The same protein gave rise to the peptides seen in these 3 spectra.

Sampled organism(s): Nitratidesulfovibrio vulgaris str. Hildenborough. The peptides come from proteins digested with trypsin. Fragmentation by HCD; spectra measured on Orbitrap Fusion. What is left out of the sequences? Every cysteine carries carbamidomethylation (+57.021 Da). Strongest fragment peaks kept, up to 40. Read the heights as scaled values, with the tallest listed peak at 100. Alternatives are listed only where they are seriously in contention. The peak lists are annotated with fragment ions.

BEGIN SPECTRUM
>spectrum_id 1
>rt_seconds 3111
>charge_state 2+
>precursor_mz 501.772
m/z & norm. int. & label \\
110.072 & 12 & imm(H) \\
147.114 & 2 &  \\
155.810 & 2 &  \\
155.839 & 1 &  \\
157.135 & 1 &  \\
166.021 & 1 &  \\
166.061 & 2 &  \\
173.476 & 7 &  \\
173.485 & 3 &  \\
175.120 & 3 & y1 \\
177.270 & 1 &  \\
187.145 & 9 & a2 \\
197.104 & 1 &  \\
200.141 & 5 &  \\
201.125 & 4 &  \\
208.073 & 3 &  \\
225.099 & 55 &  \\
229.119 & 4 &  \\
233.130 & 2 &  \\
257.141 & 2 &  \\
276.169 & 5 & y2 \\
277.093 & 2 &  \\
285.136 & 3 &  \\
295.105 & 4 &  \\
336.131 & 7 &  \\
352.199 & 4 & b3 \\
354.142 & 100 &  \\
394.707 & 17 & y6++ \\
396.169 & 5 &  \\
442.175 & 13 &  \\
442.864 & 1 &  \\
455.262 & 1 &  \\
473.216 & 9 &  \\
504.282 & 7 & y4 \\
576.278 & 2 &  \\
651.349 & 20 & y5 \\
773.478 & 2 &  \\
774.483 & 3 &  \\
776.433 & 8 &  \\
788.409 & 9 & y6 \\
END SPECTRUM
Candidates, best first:
  TIHFVETR 99%

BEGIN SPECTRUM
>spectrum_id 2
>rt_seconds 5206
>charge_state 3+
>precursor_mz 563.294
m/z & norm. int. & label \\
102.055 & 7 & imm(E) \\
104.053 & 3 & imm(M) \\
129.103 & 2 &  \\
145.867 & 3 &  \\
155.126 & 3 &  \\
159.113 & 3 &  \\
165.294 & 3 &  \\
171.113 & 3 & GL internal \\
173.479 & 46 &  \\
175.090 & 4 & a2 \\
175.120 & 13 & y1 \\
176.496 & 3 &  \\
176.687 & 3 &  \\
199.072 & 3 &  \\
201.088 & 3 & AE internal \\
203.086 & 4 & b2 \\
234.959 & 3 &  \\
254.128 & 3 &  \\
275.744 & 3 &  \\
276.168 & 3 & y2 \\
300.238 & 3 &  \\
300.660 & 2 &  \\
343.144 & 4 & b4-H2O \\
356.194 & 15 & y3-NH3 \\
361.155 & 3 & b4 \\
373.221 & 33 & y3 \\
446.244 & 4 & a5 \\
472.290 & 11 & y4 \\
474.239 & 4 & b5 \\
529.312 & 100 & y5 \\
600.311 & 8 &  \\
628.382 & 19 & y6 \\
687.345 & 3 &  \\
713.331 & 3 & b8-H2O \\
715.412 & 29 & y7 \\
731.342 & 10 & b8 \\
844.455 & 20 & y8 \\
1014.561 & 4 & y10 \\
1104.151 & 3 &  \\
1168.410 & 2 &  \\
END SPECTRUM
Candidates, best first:
  MASAIAEGLESVGVPTR 99%

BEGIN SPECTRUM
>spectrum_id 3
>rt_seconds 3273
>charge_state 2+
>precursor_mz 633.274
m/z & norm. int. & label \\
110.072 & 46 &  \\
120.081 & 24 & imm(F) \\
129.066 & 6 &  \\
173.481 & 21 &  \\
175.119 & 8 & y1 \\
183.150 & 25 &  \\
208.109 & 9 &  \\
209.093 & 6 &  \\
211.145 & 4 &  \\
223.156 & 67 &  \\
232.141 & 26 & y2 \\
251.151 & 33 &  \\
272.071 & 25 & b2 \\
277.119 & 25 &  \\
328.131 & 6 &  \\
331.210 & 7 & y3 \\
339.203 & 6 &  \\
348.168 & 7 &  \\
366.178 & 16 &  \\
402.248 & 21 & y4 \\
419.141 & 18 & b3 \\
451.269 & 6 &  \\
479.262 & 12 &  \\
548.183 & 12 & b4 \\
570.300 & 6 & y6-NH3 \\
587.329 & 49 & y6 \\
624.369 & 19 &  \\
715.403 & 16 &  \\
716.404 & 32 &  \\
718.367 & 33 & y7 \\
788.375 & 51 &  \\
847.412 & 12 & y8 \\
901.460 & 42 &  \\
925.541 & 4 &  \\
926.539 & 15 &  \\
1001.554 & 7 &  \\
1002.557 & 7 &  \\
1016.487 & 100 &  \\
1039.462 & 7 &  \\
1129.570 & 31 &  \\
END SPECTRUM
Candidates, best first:
  [Gln->pyro-Glu]-QCFEMGQAVGR 99%
Probable co-eluting peptide: HIDLPQEMQR, charge 2, m/z 633.82; its peaks: b2 (251.15), b3 (366.18), b4 (479.26), y6 (788.38), y7 (901.46), y8 (1016.49), y9 (1129.57)

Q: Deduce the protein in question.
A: Rubredoxin-oxygen oxidoreductase (roO, Q726B7).

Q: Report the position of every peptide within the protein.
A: TIHFVETR (136-143), MASAIAEGLESVGVPTR (269-285), QCFEMGQAVGR (384-394).

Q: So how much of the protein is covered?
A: 9% coverage, from 36 of 402 residues.